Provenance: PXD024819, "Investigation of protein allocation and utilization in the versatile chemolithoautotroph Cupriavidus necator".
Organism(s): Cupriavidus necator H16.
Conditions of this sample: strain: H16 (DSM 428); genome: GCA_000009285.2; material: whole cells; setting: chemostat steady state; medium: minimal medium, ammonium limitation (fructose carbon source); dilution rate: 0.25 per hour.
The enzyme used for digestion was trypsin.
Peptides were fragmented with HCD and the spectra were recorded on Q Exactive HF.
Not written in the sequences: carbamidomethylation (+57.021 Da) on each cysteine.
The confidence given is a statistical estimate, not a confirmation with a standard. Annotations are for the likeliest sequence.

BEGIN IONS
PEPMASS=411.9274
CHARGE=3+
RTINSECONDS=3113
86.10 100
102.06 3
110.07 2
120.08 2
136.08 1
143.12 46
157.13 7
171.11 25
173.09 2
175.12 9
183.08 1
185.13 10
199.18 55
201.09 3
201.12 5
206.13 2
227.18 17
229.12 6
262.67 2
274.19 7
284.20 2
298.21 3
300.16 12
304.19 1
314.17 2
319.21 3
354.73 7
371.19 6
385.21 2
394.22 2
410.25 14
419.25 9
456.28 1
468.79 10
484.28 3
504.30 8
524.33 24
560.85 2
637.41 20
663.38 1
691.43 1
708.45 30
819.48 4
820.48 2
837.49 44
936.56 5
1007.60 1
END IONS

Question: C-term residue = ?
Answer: It is arginine (R).

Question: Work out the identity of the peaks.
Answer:
175.12 y1
274.19 y2
206.13 y3(2+)
524.33 y4
262.67 y4(2+)
637.41 y5
319.21 y5(2+)
708.45 y6
354.73 y6(2+)
837.49 y7
419.25 y7(2+)
936.56 y8
468.79 y8(2+)
1007.60 y9
504.30 y9(2+)
560.85 y10(2+)
227.18 b2
298.21 b3
394.22 y3-NH3
691.43 y6-NH3
819.48 y7-H2O
820.48 y7-NH3
410.25 y7-H2O(2+)
199.18 a2
143.12 internal-AV-CO
157.13 internal-LA-CO
171.11 internal-AV
173.09 internal-EA-CO
183.08 internal-EA-H2O
185.13 internal-LA
201.09 internal-EA
201.12 internal-VE-CO
229.12 internal-VE
284.20 internal-LAV
300.16 internal-AVE
314.17 internal-EAL
371.19 internal-AVEA
86.10 Imm-L/I
102.06 Imm-E
110.07 Imm-H

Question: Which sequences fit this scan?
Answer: LLAVEALLHVR [99%]

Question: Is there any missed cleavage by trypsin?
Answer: Count: 0.